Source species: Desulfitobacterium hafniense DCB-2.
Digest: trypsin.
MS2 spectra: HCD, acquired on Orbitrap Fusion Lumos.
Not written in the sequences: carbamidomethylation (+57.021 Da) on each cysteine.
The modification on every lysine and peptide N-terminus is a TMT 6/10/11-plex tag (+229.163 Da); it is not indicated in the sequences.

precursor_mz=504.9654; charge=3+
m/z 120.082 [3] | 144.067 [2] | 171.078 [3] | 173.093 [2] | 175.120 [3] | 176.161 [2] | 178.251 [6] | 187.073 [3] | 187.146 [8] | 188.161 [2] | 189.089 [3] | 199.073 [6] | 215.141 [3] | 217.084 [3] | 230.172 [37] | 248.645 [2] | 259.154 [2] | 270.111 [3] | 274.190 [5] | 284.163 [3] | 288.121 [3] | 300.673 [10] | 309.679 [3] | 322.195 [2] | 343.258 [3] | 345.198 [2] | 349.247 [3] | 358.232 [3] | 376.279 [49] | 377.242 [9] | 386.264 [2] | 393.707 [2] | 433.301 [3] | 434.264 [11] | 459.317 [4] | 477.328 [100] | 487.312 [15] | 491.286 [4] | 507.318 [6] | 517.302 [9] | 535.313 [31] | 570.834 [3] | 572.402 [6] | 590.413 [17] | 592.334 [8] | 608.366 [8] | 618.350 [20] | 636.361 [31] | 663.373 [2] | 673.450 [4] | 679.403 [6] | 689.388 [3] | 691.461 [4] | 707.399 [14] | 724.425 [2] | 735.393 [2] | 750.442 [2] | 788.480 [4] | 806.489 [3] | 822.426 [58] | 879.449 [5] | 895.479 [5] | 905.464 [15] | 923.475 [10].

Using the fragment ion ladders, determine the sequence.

The precursor appears at m/z 504.9654 with charge 3+; its neutral mass is 1511.874 Da.

The y series goes from the C-terminus, and its starting value is water plus a proton (19.018):
y1 376.279: +357.261 = K(+229.16)
y2 477.328: +101.049 = T
y3 590.413: +113.085 = L/I
y4 691.461: +101.048 = T
y5 806.489: +115.028 = D
The gap from the last y ion to the whole peptide (MH+) is 706.39, which corresponds to residues not identified by this step

From the N-terminus, the b series, with one proton (1.007) as its origin:
b1 377.242: +376.235 = F with the terminal +229.16
b2 434.264: +57.022 = G
b3 535.313: +101.049 = T
b4 636.361: +101.048 = T
b5 707.399: +71.038 = A
b6 822.426: +115.027 = D
b7 923.475: +101.049 = T
The whole peptide (MH+ - H2O) lies 571.40 above the last b ion, matching residues not identified by this step

So the match is FGTTADTLTK, and its mass works out to 1511.860 Da. The mass differences alone cannot distinguish L from I.

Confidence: very strong, 99%
Ion assignments: imm F at 120.082 | int TA at 173.093 | int AD at 187.073 | int TL-CO at 187.146 | int DT-CO at 189.089 | int DT-H2O at 199.073 | int TL at 215.141 | int DT at 217.084 | intact tag at 230.172 | int TAD-H2O at 270.111 | int TAD at 288.121 | a(1) at 349.247 | y(1) at 376.279 | b(1) at 377.242 | b(2) at 434.264 | y(2)-H2O at 459.317 | y(2) at 477.328 | a(3) at 507.318 | b(3)-H2O at 517.302 | b(3) at 535.313 | y(3)-H2O at 572.402 | y(3) at 590.413 | a(4) at 608.366 | b(4)-H2O at 618.350 | b(4) at 636.361 | y(4)-H2O at 673.450 | a(5) at 679.403 | b(5)-H2O at 689.388 | y(4) at 691.461 | b(5) at 707.399 | y(5)-H2O at 788.480 | y(5) at 806.489 | b(6) at 822.426 | a(7) at 895.479 | b(7)-H2O at 905.464 | b(7) at 923.475